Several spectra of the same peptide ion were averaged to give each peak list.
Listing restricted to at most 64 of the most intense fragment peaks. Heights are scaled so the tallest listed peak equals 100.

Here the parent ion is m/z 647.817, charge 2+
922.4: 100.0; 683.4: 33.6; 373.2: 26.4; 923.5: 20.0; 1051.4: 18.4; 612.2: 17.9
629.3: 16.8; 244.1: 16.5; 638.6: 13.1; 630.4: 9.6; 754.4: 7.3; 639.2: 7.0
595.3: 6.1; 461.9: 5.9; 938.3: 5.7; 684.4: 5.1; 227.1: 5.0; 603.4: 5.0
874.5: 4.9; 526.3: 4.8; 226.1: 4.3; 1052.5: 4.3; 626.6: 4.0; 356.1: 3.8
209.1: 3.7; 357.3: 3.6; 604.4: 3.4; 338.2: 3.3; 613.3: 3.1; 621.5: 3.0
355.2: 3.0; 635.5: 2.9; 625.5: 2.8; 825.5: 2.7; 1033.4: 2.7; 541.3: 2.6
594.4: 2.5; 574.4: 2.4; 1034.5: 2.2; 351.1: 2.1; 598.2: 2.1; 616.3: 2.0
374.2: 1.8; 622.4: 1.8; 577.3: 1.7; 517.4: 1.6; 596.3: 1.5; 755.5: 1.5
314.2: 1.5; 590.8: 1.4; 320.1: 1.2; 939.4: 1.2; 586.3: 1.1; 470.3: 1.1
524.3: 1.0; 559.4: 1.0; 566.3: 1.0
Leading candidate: NEEPAAPNDLPK [99%]
Calculated mass: 1293.6201 Da | Bond coverage: 7 of 11 | Source protein: Upstream activation factor subunit spp27 (spp27, O74503) | Protein positions: 206-217 | Protein's organism: Schizosaccharomyces pombe
Peak assignments:
* 922.4 = y_9
* 683.4 = y_6
* 373.2 = b_3
* 923.5 = y_9 M+1
* 1051.4 = b_10 or y_10
* 612.2 = b_6
* 244.1 = y_2 or b_2
* 638.6 = precursor-H2O²⁺
* 754.4 = y_7
* 595.3 = b_6-NH3
* 938.3 = b_9
* 684.4 = y_6 M+1
* 526.3 = y_10²⁺
* 356.1 = b_3-NH3
* 613.3 = b_6 M+1
* 355.2 = b_3-H2O
* 825.5 = y_8
* 541.3 = b_5
* 374.2 = b_3 M+1
* 596.3 = b_6-NH3 M+1
* 755.5 = y_7 M+1
* 939.4 = b_9 M+1
* 586.3 = y_5

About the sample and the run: Species sampled: Schizosaccharomyces pombe. Fragmentation = CID. Low-resolution MS/MS; allow 0.5 m/z on fragment masses.